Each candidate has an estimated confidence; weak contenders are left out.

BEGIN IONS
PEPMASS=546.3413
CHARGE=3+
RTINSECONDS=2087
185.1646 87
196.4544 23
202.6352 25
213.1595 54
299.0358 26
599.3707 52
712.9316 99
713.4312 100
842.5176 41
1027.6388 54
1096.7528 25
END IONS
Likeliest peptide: VILNGLGKDAALIIAR (prob. 0.90)
Elemental formula: C74H133N21O20
Mass error: -0.9 ppm
Intensity explained: 83%
Cleavages seen: 4 of 15
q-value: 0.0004
Protein: GGGtGRT protein (CPZ25_016665, A0A4V1GMD3)
Residues: 151-166
Stretches of unproven order: V1-I2, L3-N4, G5-L6, G7-K8, D9-R16
Marked peaks: 842.5176 y8, 1027.6388 y10 +GK, 599.3707 y12++ +GL, 712.9316 y14++ +LN, 213.1595 b2 +VI, 185.1646 a2, 713.4312 y14++ isotope

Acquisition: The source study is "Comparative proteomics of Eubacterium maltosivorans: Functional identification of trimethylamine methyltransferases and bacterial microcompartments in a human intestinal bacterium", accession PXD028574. Sample organism: Eubacterium maltosivorans. The sample: material: cells; medium: basal medium with 2.5 g/L peptone and 2.5 g/L yeast extract; time: late exponential phase. Protease used: trypsin. The instrument in this experiment was Orbitrap Exploris 480; ions were fragmented by HCD.